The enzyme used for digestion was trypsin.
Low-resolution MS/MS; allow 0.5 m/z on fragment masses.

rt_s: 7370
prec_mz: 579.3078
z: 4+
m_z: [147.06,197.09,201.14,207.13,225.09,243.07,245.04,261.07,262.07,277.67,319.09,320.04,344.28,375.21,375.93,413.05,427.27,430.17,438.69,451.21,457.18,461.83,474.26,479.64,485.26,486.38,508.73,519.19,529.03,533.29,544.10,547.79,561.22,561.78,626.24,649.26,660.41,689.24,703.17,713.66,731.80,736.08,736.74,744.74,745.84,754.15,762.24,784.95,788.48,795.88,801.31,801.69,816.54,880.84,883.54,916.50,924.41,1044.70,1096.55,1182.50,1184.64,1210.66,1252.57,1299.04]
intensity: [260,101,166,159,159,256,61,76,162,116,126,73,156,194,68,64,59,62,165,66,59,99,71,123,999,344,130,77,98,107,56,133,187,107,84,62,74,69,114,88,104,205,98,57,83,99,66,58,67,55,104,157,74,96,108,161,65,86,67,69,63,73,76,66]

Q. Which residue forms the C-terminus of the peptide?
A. K (lysine).

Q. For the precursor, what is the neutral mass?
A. The m/z less the proton mass (1.00728), all multiplied by 4, is 2313.202 Da.

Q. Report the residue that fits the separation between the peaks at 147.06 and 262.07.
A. Difference 115.01, in line with aspartate (D) (residue mass 115.03).

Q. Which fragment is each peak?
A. y1 at 147.06 | y2 at 262.07 | y3 at 375.21 | y4 at 474.26 | y5 at 561.22 | y6 at 689.24 | y7 at 788.48 | y8 at 916.50 | y14++ at 801.69 | b2 at 225.09 | b4 at 485.26 | b4++ at 243.07 | b11++ at 649.26 | y2-NH3 at 245.04 | y13-H2O++ at 736.08 | b2-H2O at 207.13 | a2 at 197.09 | b4 isotope at 486.38

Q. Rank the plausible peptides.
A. HSLM[Oxidation]PMLETLKTQVQSVIDK (highly likely); HSLMPM[Oxidation]LETLKTQVQSVIDK (less likely)
Localization is not certain.